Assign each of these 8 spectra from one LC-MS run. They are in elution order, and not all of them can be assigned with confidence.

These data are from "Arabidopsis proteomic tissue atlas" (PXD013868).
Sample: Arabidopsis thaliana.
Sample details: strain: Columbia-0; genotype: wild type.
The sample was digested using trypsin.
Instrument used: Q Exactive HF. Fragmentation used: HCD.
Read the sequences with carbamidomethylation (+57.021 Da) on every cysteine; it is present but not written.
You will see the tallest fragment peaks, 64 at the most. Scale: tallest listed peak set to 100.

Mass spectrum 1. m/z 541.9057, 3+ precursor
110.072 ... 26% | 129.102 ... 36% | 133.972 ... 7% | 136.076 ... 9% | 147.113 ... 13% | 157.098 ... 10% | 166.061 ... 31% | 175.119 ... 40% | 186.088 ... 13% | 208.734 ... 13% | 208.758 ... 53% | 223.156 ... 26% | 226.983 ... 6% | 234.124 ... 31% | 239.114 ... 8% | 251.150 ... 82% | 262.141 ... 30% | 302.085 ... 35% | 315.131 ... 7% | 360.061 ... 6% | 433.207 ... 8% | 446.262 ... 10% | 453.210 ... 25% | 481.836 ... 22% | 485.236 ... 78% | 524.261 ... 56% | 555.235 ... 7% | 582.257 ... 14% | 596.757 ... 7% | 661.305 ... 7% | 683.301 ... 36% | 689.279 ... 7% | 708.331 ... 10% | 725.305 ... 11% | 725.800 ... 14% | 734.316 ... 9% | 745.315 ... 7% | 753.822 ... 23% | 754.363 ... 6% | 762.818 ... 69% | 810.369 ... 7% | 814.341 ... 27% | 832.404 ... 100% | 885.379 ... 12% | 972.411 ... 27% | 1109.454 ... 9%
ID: VGQETHSAMTEYDR (0.99)
Calculated monoisotopic mass: 1622.6995 Da | Intensity explained: 39% | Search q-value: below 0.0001 | Order not shown by the fragments: Q3-T5, Y12-D13
Matched peaks: 110.07 imm(H) | 129.10 a2+ | 136.08 imm(Y) | 157.10 b2+ | 175.12 y1+ | 315.13 internal-GQE | 453.21 y3+ | 555.24 y9++ | 582.26 y4+ | 596.76 y10-H2O++ | 683.30 y5+ | 725.31 b13++ | 725.80 y12-NH3++ | 734.32 y12++ | 753.82 y13-H2O++ | 762.82 y13++ | 810.37 b8+ | 814.34 y6+ | 885.38 y7+ | 972.41 y8+ | 1109.45 y9+

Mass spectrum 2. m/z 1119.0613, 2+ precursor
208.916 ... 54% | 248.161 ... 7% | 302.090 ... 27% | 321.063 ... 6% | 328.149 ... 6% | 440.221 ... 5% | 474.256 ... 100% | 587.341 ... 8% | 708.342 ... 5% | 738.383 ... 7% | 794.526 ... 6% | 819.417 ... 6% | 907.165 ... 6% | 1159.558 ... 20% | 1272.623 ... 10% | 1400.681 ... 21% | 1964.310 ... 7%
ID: VLYSSSTVQIQEEDALPETK (0.90)
Calculated monoisotopic mass: 2236.1111 Da | Intensity explained: 59% | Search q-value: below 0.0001 | Source protein: Probable pyridoxal 5'-phosphate synthase subunit PDX2 (PDX2, Q8LAD0) | Order not shown by the fragments: V1-V8, Q11-A15, P17-E18, T19-K20
Matched peaks: 248.16 y2+ | 328.15 internal-PET | 474.26 y4+ | 587.34 y5+ | 819.42 b8-H2O+ | 1159.56 y10+ | 1272.62 y11+ | 1400.68 y12+

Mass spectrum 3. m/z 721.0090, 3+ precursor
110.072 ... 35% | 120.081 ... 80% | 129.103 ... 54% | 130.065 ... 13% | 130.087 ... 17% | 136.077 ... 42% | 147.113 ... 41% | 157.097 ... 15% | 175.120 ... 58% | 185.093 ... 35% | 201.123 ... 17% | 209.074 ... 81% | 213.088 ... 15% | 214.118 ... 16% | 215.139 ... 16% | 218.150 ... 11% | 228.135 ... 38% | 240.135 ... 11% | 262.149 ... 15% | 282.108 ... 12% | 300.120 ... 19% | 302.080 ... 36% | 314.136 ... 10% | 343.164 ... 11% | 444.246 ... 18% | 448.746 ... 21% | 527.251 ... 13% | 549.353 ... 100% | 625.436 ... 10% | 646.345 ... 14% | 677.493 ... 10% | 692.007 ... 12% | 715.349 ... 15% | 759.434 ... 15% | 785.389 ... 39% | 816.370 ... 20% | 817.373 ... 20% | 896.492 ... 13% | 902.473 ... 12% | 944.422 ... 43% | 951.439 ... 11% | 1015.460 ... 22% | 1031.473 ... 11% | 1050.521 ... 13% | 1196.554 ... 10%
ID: SPDM(+15.99)GDGIEFSIHITTPAEK (0.90)
Calculated monoisotopic mass: 2160.0045 Da | Intensity explained: 38% | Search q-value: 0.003 | Source protein: Mechanosensitive ion channel protein 6 (MSL6, Q9SYM1) | Order not shown by the fragments: S1-P2, M4-I12, P17-E19
Matched peaks: 110.07 imm(H) | 120.08 imm(F) | 129.10 y1-H2O+ | 130.07 y2-NH3++ | 130.09 y1-NH3+ | 147.11 y1+ | 157.10 a2+ | 185.09 b2+ | 282.11 b3-H2O+ | 300.12 b3+ | 343.16 internal-GDGI | 444.25 y4+ | 448.75 y8++ | 646.35 y6+ | 715.35 parent-NH3+++ | 759.43 y7+ | 896.49 y8+

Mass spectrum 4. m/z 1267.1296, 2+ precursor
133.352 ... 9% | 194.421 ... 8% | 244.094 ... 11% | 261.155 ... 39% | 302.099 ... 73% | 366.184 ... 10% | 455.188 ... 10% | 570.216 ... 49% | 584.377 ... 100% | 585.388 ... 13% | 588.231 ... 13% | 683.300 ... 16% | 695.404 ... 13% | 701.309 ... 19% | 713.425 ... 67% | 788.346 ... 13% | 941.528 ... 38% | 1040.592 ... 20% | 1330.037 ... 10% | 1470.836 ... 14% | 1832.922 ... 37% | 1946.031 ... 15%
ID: ESQQDISTSSTSEIVEVEPLINK (0.90)
Calculated monoisotopic mass: 2532.2443 Da | Intensity explained: 77% | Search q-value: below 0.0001 | Order not shown by the fragments: E1-D5, T8-I14, E16-V17, P19-I21, N22-K23
Matched peaks: 244.09 internal-QD | 261.16 y2+ | 455.19 b4-H2O+ | 570.22 b5-H2O+ | 584.38 y5+ | 588.23 b5+ | 683.30 b6-H2O+ | 695.40 y6-H2O+ | 701.31 b6+ | 713.43 y6+ | 788.35 b7+ | 941.53 y8+ | 1040.59 y9+ | 1832.92 y17+ | 1946.03 y18+

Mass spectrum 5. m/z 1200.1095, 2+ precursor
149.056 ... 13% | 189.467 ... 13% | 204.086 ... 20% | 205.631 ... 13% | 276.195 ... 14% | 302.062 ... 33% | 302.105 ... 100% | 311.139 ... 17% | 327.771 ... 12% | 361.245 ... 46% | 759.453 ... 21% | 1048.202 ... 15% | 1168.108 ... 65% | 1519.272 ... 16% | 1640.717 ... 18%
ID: FYLEDSM(+15.99)ISRPGLDGEIVTIK (0.60)
Matched peaks: 311.14 b2+ | 361.25 y3+ | 759.45 y7+ | 1168.11 parent-CH4SO++

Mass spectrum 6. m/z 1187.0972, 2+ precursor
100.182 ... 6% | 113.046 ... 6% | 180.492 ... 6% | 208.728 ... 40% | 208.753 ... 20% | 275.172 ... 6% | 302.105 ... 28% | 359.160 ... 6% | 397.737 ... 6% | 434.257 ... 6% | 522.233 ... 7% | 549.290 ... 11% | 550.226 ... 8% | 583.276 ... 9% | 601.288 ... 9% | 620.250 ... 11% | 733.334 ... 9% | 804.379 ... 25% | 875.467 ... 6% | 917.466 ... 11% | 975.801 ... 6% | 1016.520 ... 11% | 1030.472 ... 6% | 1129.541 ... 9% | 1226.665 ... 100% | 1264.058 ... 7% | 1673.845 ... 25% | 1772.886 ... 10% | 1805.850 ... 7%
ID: LEDGSVVNM(+15.99)SVPIVLAIDDDQK (0.90)
Calculated monoisotopic mass: 2372.1781 Da | Intensity explained: 56% | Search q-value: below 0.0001 | Order not shown by the fragments: L1-V6, N8-V11, P12-I13, Q21-K22
Matched peaks: 275.17 y2+ | 583.28 b6-H2O+ | 601.29 b6+ | 620.25 y5+ | 733.33 y6+ | 804.38 y7+ | 917.47 y8+ | 1016.52 y9+ | 1129.54 b11-H2O+ | 1226.67 y11+ | 1673.85 y15+ | 1772.89 y16+

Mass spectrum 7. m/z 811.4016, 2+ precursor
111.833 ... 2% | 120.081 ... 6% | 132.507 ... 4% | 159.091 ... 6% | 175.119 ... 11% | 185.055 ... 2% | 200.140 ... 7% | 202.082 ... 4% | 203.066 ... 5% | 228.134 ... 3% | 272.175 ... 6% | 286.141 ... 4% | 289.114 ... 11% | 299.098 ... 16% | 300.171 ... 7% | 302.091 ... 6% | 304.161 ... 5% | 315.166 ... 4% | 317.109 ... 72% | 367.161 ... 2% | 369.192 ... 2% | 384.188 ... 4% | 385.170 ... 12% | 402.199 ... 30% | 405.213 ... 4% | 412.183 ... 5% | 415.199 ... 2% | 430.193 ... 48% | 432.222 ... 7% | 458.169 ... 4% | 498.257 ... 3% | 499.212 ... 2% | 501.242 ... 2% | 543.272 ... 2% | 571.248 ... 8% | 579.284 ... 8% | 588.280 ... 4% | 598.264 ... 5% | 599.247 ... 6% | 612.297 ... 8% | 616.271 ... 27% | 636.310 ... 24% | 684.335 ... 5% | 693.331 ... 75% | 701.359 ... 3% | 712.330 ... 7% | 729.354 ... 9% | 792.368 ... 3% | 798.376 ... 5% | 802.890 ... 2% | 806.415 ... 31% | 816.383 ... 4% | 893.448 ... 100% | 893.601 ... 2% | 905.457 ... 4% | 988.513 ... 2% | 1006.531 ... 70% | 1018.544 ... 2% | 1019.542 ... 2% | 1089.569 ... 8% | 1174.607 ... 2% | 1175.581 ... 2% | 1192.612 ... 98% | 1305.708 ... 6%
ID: DSNIWLSLGGFQER (0.99)
Calculated monoisotopic mass: 1620.7896 Da | Intensity explained: 88% | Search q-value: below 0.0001 | Order not shown by the fragments: D1-S2
Matched peaks: 120.08 imm(F) | 159.09 imm(W) | 175.12 y1+ | 185.06 b2-H2O+ | 200.14 internal-NI-CO | 202.08 internal-SN | 203.07 b2+ | 228.13 internal-NI | 272.18 internal-IW-CO | 289.11 a3+ | 299.10 b3-H2O+ | 300.17 internal-IW | 304.16 y2+ | 315.17 internal-SNI | 317.11 b3+ | 402.20 a4+ | 412.18 b4-H2O+ | 430.19 b4+ | 432.22 y3+ | 501.24 internal-SNIW | 579.28 y4+ | 588.28 a5+ | 598.26 b5-H2O+ | 599.25 b5-NH3+ | 616.27 b5+ | 636.31 y5+ | 693.33 y6+ | 701.36 a6+ | 712.33 b6-NH3+ | 729.35 b6+ | 798.38 b7-H2O+ | 802.89 parent-NH3++ | 806.42 y7+ | 816.38 b7+ | 893.45 y8+ | 988.51 y9-H2O+ | 1006.53 y9+ | 1174.61 y10-H2O+ | 1175.58 y10-NH3+ | 1192.61 y10+

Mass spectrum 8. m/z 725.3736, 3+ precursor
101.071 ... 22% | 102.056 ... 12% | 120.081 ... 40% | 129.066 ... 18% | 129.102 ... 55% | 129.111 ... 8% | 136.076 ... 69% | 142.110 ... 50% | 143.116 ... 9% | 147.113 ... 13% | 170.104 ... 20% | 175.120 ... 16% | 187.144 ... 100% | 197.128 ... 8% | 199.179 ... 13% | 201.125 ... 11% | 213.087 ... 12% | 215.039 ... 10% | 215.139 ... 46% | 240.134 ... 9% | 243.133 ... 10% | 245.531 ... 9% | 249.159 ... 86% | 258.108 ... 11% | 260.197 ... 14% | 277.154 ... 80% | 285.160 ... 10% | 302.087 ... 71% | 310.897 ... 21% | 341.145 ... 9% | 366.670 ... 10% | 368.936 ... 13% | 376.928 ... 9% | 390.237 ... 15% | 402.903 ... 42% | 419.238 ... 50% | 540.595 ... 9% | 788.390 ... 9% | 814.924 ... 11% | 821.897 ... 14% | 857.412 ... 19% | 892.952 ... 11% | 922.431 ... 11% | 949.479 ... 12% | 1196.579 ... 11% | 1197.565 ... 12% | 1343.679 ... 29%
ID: IYLAAGELFGGEQFMKPFR (0.90)
Calculated monoisotopic mass: 2173.1030 Da | Intensity explained: 44% | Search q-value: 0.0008 | Source protein: O-fucosyltransferase 1 (OFUT1, Q8W486) | Order not shown by the fragments: I1-Y2, G6-L8, G10-K16, P17-F18
Matched peaks: 101.07 imm(Q) | 102.06 imm(E) | 120.08 imm(F) | 129.11 imm(R) | 136.08 imm(Y) | 175.12 y1+ | 249.16 a2+ | 258.11 internal-AGE | 277.15 b2+ | 390.24 b3+ | 419.24 y3+ | 821.90 y14++ | 857.41 y15++ | 892.95 y16++ | 949.48 y17++ | 1196.58 y10+ | 1343.68 y11+